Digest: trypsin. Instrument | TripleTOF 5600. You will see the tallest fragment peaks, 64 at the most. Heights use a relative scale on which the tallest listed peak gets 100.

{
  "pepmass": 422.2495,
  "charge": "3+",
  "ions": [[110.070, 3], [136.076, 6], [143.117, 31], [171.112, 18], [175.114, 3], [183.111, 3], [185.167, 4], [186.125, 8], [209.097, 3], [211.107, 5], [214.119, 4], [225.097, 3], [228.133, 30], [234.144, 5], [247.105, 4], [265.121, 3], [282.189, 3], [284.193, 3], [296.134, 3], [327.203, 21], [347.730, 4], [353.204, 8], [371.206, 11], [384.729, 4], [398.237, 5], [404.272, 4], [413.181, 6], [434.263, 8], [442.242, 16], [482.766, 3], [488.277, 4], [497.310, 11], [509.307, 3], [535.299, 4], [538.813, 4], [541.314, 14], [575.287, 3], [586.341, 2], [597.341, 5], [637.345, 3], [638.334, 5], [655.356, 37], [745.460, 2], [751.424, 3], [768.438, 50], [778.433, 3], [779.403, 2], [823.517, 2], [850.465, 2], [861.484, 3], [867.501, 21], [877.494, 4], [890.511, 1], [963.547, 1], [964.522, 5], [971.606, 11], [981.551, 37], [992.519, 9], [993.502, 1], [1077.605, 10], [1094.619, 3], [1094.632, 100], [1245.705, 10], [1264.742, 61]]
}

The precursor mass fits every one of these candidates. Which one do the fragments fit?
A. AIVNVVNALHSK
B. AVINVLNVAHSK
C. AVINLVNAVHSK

Candidate B, AVINVLNVAHSK.

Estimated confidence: confident, 99%
Explained peaks:
immonium H: 110.070
a2: 143.117
b2: 171.112
int. NV-CO: 186.125
int. NV: 214.119
y2: 234.144
b3: 284.193
int. AHS: 296.134
int. VIN: 327.203
y3: 371.206
y7++: 384.729
b4: 398.237
y8++: 434.263
y4: 442.242
y9-NH3++: 482.766
b5: 497.310
y10-H2O++: 538.813
y5: 541.314
y6-H2O: 637.345
y6-NH3: 638.334
y6: 655.356
y7-NH3: 751.424
y7: 768.438
b8: 823.517
y8-NH3: 850.465
y8: 867.501
y9-H2O: 963.547
y9-NH3: 964.522
y9: 981.551
y10-NH3: 1077.605
y10: 1094.632
parent: 1264.742